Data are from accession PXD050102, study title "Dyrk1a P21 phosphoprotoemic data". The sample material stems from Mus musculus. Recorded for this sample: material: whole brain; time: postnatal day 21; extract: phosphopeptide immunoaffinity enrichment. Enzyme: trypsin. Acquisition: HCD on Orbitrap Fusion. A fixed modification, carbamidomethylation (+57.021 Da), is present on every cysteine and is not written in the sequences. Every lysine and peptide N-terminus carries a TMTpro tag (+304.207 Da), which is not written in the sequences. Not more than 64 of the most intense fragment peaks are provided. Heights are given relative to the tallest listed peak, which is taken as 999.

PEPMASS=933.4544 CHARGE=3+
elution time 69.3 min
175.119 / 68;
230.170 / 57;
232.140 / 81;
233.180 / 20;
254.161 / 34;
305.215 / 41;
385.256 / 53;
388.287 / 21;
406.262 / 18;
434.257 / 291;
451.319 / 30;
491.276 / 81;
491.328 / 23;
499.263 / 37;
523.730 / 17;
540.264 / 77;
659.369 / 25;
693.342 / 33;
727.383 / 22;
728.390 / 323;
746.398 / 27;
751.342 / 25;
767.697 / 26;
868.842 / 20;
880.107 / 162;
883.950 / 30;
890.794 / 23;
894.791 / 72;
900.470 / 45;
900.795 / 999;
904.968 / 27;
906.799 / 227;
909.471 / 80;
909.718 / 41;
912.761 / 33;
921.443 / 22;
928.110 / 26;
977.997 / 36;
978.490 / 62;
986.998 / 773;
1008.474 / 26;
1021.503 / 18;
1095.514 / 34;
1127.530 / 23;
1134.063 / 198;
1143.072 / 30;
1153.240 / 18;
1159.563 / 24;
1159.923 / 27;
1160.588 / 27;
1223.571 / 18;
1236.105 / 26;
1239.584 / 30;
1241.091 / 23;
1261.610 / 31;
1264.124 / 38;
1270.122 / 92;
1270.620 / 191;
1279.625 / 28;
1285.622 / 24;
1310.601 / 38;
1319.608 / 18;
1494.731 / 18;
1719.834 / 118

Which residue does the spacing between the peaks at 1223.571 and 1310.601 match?
The gap comes to 87.030. The residue that fits is serine (S), residue mass 87.032.

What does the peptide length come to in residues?
The peptide has 22 residues.

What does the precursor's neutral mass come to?
2797.341 Da, which is the difference m/z − 1.00728 multiplied by 3.

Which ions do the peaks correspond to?
  175.119 y1 +R
  232.140 y2 +G
  921.443 y8
  1008.474 y9 +S
  1095.514 y10 +S
  1223.571 y11 +Q
  1310.601 y12 +S
  1494.731 y14 +AL
  1719.834 y16 +PQ
  986.998 y18^2 +PR
  434.257 b1 +E
  659.369 b3 +PQ
  540.264 b6^2 +S[Phospho]PR
  977.997 y18-H2O^2
  978.490 y18-NH3^2
  1021.503 y19-H3PO4^2
  1134.063 y21-H3PO4^2
  728.390 b4-H3PO4
  491.276 b6-H3PO4^2
  406.262 a1
  900.795 prec-H3PO4^3
  254.161 internal PR
  305.215 intact tag

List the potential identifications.
EPQS[Phospho]PRPQALSQSSSSLLCEGR (confident, 99%)

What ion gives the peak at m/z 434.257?
At m/z 434.257: b1, corresponding to the first residue (E), charge 1+.

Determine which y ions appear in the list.
y1, y2, y8, y9, y10, y11, y12, y14, y16 and y18.

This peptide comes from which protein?
G protein regulated inducer of neurite outgrowth 2 (Gprin2, A0A2I3BRN2), residues 12 to 33.

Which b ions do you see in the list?
b1, b3 and b6.